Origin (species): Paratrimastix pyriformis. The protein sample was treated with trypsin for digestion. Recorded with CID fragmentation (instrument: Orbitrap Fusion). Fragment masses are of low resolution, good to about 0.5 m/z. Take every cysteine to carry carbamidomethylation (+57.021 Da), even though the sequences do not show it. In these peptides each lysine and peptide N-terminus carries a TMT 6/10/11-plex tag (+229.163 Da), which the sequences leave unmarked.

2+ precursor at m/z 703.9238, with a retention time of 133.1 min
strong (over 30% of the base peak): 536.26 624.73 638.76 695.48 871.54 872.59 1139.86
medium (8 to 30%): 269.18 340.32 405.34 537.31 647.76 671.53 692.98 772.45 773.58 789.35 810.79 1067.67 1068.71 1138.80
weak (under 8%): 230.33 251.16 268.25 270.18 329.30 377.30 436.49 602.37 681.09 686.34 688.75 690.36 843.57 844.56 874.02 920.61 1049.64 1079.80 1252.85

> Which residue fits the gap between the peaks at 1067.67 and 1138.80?
The gap amounts to 71.13; the matching residue is alanine (A) at residue mass 71.04.

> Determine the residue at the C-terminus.
Leucine or isoleucine (L/I).

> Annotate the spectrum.
269.18 -> y2, 340.32 -> y3, 536.26 -> y5, 329.30 -> b1, 602.37 -> b3, 772.45 -> b5, 871.54 -> b6, 1067.67 -> b8, 1138.80 -> b9, 638.76 -> b10^2, 251.16 -> y2-H2O, 1049.64 -> b8-H2O, 843.57 -> a6

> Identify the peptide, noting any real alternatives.
VLCLGVPVAHL
Probability: 99%

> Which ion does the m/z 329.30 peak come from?
For m/z 329.30, the assignment is b1: the first residue (V), charge 1+.